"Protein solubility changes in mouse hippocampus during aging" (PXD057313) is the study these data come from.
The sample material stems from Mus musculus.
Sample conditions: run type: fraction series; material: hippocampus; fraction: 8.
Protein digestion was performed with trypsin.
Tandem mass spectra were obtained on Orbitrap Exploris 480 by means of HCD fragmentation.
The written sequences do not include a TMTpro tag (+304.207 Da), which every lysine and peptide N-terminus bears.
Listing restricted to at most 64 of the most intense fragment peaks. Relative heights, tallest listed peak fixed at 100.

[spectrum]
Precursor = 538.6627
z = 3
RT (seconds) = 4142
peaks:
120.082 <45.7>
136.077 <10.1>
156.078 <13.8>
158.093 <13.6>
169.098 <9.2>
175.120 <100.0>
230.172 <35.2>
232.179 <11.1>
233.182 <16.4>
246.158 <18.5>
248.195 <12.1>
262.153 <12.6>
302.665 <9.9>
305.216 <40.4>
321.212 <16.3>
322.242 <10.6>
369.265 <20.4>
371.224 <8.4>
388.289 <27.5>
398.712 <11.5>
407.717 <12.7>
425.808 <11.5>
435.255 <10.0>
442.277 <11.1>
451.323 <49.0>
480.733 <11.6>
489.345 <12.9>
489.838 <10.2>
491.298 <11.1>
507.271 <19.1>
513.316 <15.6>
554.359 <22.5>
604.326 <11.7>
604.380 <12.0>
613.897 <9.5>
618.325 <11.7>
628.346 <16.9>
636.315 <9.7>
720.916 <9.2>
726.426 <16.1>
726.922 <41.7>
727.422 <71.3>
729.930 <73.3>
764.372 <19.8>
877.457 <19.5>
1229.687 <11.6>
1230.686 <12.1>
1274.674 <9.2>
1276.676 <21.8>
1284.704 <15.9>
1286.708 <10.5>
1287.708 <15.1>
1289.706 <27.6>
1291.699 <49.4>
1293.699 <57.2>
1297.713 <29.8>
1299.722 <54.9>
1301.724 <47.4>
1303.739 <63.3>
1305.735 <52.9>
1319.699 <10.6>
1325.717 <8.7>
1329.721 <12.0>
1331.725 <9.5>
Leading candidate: KLQEFNAR - 0.99
Modifications: only the fixed ones
Monoisotopic mass: 1612.9546 Da
Precursor mass error: +7.2 ppm
Matched intensity: 24%
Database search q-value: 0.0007
Source protein: Calcium/calmodulin-dependent protein kinase type IV (Camk4, P08414)
Species: Mus musculus
Annotated peaks: 120.082 (Imm-F), 158.093 (y1-NH3), 175.120 (y1), 246.158 (y2), 305.216 (cleaved tag), 369.265 (b1^2), 425.808 (b2^2), 489.838 (b3^2), 507.271 (y4), 554.359 (b4^2), 636.315 (y5), 764.372 (y6), 877.457 (y7)